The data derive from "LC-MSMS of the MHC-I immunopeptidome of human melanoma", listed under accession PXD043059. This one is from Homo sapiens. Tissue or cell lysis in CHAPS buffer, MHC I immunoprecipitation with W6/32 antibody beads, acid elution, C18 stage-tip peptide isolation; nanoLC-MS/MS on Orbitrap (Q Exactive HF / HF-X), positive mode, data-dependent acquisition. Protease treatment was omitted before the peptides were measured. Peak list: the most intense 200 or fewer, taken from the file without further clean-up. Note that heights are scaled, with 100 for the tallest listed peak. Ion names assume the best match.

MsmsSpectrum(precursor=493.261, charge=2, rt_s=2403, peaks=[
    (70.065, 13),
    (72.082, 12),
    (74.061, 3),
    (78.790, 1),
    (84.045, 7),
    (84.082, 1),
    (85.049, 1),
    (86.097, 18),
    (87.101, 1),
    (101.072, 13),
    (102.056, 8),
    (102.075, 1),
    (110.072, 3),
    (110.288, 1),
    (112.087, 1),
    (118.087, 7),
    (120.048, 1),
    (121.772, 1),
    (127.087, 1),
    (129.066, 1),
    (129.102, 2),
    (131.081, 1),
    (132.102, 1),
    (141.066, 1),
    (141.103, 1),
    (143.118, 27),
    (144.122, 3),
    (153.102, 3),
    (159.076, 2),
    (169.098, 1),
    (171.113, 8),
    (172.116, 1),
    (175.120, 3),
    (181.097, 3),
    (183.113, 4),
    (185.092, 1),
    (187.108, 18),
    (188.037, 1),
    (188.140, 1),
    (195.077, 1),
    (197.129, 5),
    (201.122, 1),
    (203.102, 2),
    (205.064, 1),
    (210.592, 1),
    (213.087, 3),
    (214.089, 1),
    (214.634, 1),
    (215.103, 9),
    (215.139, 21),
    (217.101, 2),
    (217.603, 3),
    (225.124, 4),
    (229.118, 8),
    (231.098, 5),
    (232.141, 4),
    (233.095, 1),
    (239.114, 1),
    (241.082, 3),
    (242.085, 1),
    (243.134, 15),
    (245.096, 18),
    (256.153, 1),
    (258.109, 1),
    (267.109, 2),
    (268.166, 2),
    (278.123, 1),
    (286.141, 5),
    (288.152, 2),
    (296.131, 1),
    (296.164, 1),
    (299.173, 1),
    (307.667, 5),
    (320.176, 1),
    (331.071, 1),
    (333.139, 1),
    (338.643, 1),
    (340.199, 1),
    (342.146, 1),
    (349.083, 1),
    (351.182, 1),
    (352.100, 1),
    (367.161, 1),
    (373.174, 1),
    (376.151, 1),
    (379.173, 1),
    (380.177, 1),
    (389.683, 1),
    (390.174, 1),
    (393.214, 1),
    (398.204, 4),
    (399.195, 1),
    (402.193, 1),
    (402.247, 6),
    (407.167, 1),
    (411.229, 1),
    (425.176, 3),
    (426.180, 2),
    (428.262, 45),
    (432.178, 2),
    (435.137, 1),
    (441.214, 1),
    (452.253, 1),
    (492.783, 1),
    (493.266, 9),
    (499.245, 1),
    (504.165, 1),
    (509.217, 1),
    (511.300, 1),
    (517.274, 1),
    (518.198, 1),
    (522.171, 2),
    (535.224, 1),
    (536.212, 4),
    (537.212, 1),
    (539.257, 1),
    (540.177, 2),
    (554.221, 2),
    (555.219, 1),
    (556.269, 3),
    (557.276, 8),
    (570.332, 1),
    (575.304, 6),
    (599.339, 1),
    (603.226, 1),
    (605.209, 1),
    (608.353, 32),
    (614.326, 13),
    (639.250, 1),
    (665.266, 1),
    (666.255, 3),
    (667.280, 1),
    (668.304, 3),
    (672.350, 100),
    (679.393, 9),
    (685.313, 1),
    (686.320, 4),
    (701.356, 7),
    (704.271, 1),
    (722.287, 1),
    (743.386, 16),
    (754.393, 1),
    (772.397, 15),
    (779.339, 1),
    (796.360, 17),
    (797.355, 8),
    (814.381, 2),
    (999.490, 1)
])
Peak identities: y1 175.120; y2 232.141; y4 428.262; y4++ 214.634; y5 575.304; y5++ 288.152; y6 672.350; y7 743.386; b2 243.134; b4 411.229; b7 754.393; y5-CH4SO 511.300; y5-CH4SO++ 256.153; y6-CH4SO 608.353; y7-CH4SO 679.393; b2-H2O 225.124; b3-H2O 296.164; b4-H2O 393.214; a1 102.056; a2 215.139; AP-CO internal 141.103; AP internal 169.098; PV internal 197.129; PM[Oxidation]-CO internal 217.101; PM[Oxidation] internal 245.096; PM[Oxidation]PV internal 441.214; P immonium 70.065; V immonium 72.082; E-H2O immonium 84.045; L/I immonium 86.097; R-NH3 immonium 112.087; E-H2O immonium 13C 85.049; L/I immonium 13C 87.101
Best candidate: ELAPM[Oxidation]PVGR - 0.99
Mods: oxidation on M5
Molecular formula: C42H72N12O13S
Monoisotopic mass: 984.5063 Da
Bonds covered: 6 of 8
Neutral mass: 984.507 Da
Apparently also in the isolation window: DVASPDGLGR (2+), giving b2 215.103; b3 286.141; b4 373.174; y4 402.247; y5 517.274; y6 614.326; y7 701.356; y8 772.397